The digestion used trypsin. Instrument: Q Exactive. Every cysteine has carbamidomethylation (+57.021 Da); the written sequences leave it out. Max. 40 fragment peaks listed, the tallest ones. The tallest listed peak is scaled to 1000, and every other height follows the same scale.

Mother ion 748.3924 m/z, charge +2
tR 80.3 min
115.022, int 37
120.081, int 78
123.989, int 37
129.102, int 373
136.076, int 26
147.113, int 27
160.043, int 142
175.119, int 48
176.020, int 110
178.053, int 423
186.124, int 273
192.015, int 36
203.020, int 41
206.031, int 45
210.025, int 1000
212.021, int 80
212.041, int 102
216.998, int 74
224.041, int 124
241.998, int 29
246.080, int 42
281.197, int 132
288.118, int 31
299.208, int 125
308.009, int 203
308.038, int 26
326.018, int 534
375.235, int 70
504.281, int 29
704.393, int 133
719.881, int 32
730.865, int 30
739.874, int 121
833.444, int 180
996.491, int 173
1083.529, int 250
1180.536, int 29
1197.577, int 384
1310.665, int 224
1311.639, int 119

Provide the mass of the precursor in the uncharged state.
The m/z less the proton mass (1.00728), all multiplied by 2, is 1494.770 Da.

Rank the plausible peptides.
#1 GKLNSYESLELSR (near certain, 99%)

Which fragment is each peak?
y1 +R at 175.119 | y3 +LS at 375.235 | y4 +E at 504.281 | y6 +SL at 704.393 | y7 +E at 833.444 | y8 +Y at 996.491 | y9 +S at 1083.529 | y10 +N at 1197.577 | y11 +L at 1310.665 | y12++ +K at 719.881 | b2 +GK at 186.124 | b3 +L at 299.208 | y10-NH3 at 1180.536 | b3-H2O at 281.197 | precursor-NH3++ at 739.874 | immonium Y at 136.076

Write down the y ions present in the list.
y1, y3, y4, y6, y7, y8, y9, y10, y11 and y12.

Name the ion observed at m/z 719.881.
The peak at m/z 719.881 comes from y12++, that is, the last 12 residues (KLNSYESLELSR), charge 2+.